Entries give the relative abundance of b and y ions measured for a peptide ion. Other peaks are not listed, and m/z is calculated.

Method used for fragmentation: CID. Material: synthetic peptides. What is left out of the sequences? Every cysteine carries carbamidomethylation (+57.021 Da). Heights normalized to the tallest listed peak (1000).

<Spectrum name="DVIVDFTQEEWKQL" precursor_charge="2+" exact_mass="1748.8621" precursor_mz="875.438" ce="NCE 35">
<productMz>260.160 328.187 388.255 427.255 531.267 542.282 574.335 689.350 703.377 711.849 745.862 768.391 790.398 809.891 817.925 832.420 918.457 960.479 1047.499 1061.526 1176.542 1208.595 1323.622 1362.621 1422.690 1490.716 1535.774 1618.775</productMz>
<I>45 185 227 137 2 92 165 184 175 61 469 120 143 1000 293 170 145 52 307 103 431 77 142 884 52 372 2 18</I>
<ion>"y2+" "b3+" "y3+" "b4+" "y8++" "b5+" "y4+" "b6+" "y5+" "y11++" "b12++" "y12++" "b7+" "b13++" "y13++" "y6+" "b8+" "y7+" "b9+" "y8+" "b10+" "y9+" "y10+" "b11+" "y11+" "b12+" "y12+" "b13+"</ion>
</Spectrum>

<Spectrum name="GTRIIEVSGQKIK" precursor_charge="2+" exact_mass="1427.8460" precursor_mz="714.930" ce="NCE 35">
<productMz>260.197 315.178 380.240 385.232 388.292 428.262 457.259 501.303 516.350 521.288 541.346 573.372 585.336 641.878 660.404 670.388 686.420 759.472 769.457 856.489 888.515 913.510 1001.599 1041.569 1114.683 1169.664 1282.748</productMz>
<I>49 24 8 15 38 31 10 21 10 16 107 53 142 1000 144 215 48 124 177 122 34 48 33 310 38 161 33</I>
<ion>"y2+" "b3+" "y7++" "b7++" "y3+" "b4+" "b9++" "y9++" "y4+" "b10++" "b5+" "y5+" "b11++" "b12++" "y6+" "b6+" "y12++" "y7+" "b7+" "b8+" "y8+" "b9+" "y9+" "b10+" "y10+" "b11+" "b12+"</ion>
</Spectrum>

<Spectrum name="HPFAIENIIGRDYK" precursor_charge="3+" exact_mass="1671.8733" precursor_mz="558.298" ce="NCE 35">
<productMz>213.105 227.116 235.119 283.658 291.156 310.176 319.666 348.179 376.208 382.187 405.201 425.203 432.751 453.224 461.743 489.772 518.285 546.795 554.293 566.309 581.304 610.835 624.846 638.326 646.354 682.359 695.351 719.888 751.410 763.891 768.414 809.394 864.494 922.478 978.537 1035.562 1092.584 1107.579 1220.663 1248.685 1291.700</productMz>
<I>4 15 151 2 1 672 5 4 29 6 11 12 18 26 18 40 12 95 1 25 8 15 20 100 92 1000 28 344 127 73 681 56 8 29 7 2 1 3 1 1 1</I>
<ion>"y3++" "b4++" "b2+" "b5++" "y4++" "y2+" "y5++" "b6++" "y6++" "b3+" "b7++" "y3+" "y7++" "b4+" "b8++" "y8++" "b9++" "b10++" "y9++" "b5+" "y4+" "y10++" "b11++" "y5+" "y11++" "b12++" "b6+" "y12++" "y6+" "b13++" "y13++" "b7+" "y7+" "b8+" "y8+" "b9+" "b10+" "y9+" "y10+" "b11+" "y11+"</ion>
</Spectrum>

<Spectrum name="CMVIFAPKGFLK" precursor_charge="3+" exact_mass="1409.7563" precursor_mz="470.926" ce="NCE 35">
<productMz>130.602 147.113 204.136 232.647 260.197 292.078 345.221 380.739 391.147 407.265 454.274 464.287 474.246 502.756 504.231 510.816 560.350 576.291 592.382 625.870 651.299 689.434 722.336 760.472 819.389 907.540 947.484 1004.506 1020.624 1119.693 1151.574</productMz>
<I>1 21 1 2 9 119 185 135 103 13 200 30 2 7 25 354 1000 28 31 201 34 146 29 48 1 86 1 1 4 1 6</I>
<ion>"y2++" "y1+" "y3++" "y4++" "y2+" "b2+" "y6++" "y7++" "b3+" "y3+" "y8++" "y4+" "b8++" "b9++" "b4+" "y9++" "y10++" "b10++" "y5+" "y11++" "b5+" "y6+" "b6+" "y7+" "b7+" "y8+" "b8+" "b9+" "y9+" "y10+" "b10+"</ion>
</Spectrum>

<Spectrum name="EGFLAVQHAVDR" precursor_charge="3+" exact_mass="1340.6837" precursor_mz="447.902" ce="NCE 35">
<productMz>175.119 187.071 195.111 290.146 299.159 334.140 363.188 389.214 412.722 460.251 477.246 504.783 518.261 526.780 578.317 584.293 597.310 606.828 617.329 725.369 824.437</productMz>
<I>16 2 1 24 85 5 217 33 1000 57 1 110 24 1 34 1 108 9 1 37 1</I>
<ion>"y1+" "b2+" "y3++" "y2+" "y5++" "b3+" "y6++" "y3+" "y7++" "y4+" "b9++" "y9++" "b5+" "b10++" "y10++" "b11++" "y5+" "y11++" "b6+" "y6+" "y7+"</ion>
</Spectrum>

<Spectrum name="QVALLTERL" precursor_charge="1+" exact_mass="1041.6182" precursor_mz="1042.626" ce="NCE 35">
<productMz>299.171 412.255 417.246 518.293 525.340 626.387 631.377 744.461 755.430 815.499 911.531 914.567</productMz>
<I>9 119 49 65 118 32 129 79 50 66 1000 56</I>
<ion>"b3+" "b4+" "y3+" "y4+" "b5+" "b6+" "y5+" "y6+" "b7+" "y7+" "b8+" "y8+"</ion>
</Spectrum>

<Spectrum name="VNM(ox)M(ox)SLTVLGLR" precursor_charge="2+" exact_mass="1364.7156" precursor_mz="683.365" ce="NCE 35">
<productMz>214.119 288.203 345.224 361.154 386.258 458.309 503.292 508.189 557.377 576.809 595.221 633.831 658.425 708.305 771.509 809.353 858.541 908.422 1005.576 1021.506 1078.527 1152.612 1191.611 1266.654</productMz>
<I>25 43 453 58 6 490 10 77 280 1000 44 488 472 102 180 71 269 123 272 144 35 76 70 1</I>
<ion>"b2+" "y2+" "y3+" "b3+" "y7++" "y4+" "y9++" "b4+" "y5+" "y10++" "b5+" "y11++" "y6+" "b6+" "y7+" "b7+" "y8+" "b8+" "y9+" "b9+" "b10+" "y10+" "b11+" "y11+"</ion>
</Spectrum>

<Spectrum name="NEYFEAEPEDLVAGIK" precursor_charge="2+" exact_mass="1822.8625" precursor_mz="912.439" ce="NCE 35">
<productMz>260.197 317.218 388.255 407.156 471.269 487.324 535.790 554.225 571.309 600.408 683.267 709.364 715.435 754.304 790.896 844.477 855.417 883.347 941.530 980.400 1070.573 1109.442 1141.610 1224.469 1270.652 1337.553 1417.721 1436.622 1507.659 1564.680 1580.784 1677.764</productMz>
<I>1 19 40 144 1 19 6 56 1 16 94 14 15 128 120 10 31 371 1000 5 366 6 288 12 196 17 155 45 23 9 29 50</I>
<ion>"y2+" "y3+" "y4+" "b3+" "y9++" "y5+" "y10++" "b4+" "y11++" "y6+" "b5+" "y13++" "y7+" "b6+" "y14++" "y8+" "y15++" "b7+" "y9+" "b8+" "y10+" "b9+" "y11+" "b10+" "y12+" "b11+" "y13+" "b12+" "b13+" "b14+" "y14+" "b15+"</ion>
</Spectrum>

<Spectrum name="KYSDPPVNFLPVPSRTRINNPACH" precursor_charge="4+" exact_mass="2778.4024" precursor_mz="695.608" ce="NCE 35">
<productMz>292.166 296.142 299.624 316.107 327.828 361.510 379.198 387.145 394.203 413.187 442.555 451.224 474.905 484.197 494.225 507.928 524.759 540.279 566.638 577.974 581.301 591.277 598.240 600.321 619.812 626.997 652.355 663.328 665.011 679.361 711.855 712.283 728.064 730.385 761.389 771.404 787.398 798.429 801.078 809.915 822.108 825.367 830.089 866.457 875.452 899.978 901.441 939.991 978.029 981.468 997.013 1034.571 1046.547 1048.510 1082.516 1091.592 1143.600 1148.614 1161.594 1201.113 1232.658 1258.647</productMz>
<I>21 9 7 15 3 7 11 5 9 10 17 13 10 26 375 13 170 138 10 37 94 25 7 8 20 36 29 14 78 36 22 35 3 73 13 10 62 18 121 1000 75 19 118 128 378 3 74 40 20 4 137 6 17 71 3 5 53 6 20 14 2 1</I>
<ion>"b2+" "b5++" "y5++" "y2+" "y8+++" "y9+++" "b3+" "y3+" "b7++" "y7++" "y11+++" "b8++" "y12+++" "y4+" "b4+" "y13+++" "b9++" "y14+++" "b15+++" "y15+++" "b10++" "b5+" "y5+" "b16+++" "y10++" "y16+++" "b17+++" "y11++" "y17+++" "b12++" "y12++" "y6+" "b19+++" "y19+++" "y13++" "b14++" "b7+" "b21+++" "y21+++" "y14++" "b22+++" "y7+" "y22+++" "y15++" "b23+++" "b16++" "b8+" "y16++" "b17++" "y8+" "y17++" "b18++" "y18++" "b9+" "y9+" "b19++" "y20++" "b20++" "b10+" "y21++" "b22++" "b11+"</ion>
</Spectrum>

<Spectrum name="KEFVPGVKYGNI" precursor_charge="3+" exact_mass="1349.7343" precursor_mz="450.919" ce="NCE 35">
<productMz>132.102 203.110 246.145 252.644 258.145 297.666 301.171 303.166 329.682 347.200 379.216 405.213 424.237 443.263 466.230 473.771 504.282 524.795 547.306 553.306 594.325 610.327 658.356 693.393 750.414 757.424 847.467 885.519 1093.604 1105.604</productMz>
<I>9 1 27 2 7 2 23 2 16 13 40 10 217 7 19 5 167 8 4 18 66 1000 48 9 27 30 5 1 1 1</I>
<ion>"y1+" "b3++" "y2+" "b4++" "b2+" "y5++" "b5++" "y3+" "b6++" "y6++" "b7++" "b3+" "y8++" "b8++" "y4+" "y9++" "b4+" "b9++" "y10++" "b10++" "y5+" "b11++" "b6+" "y6+" "y7+" "b7+" "y8+" "b8+" "y10+" "b10+"</ion>
</Spectrum>

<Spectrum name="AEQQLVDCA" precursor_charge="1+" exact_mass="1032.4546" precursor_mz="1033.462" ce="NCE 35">
<productMz>329.146 365.113 457.204 464.181 570.288 577.265 669.357 705.324 784.384 833.382 944.414 962.425</productMz>
<I>32 25 64 32 450 125 1000 109 427 190 874 10</I>
<ion>"b3+" "y3+" "b4+" "y4+" "b5+" "y5+" "b6+" "y6+" "b7+" "y7+" "b8+" "y8+"</ion>
</Spectrum>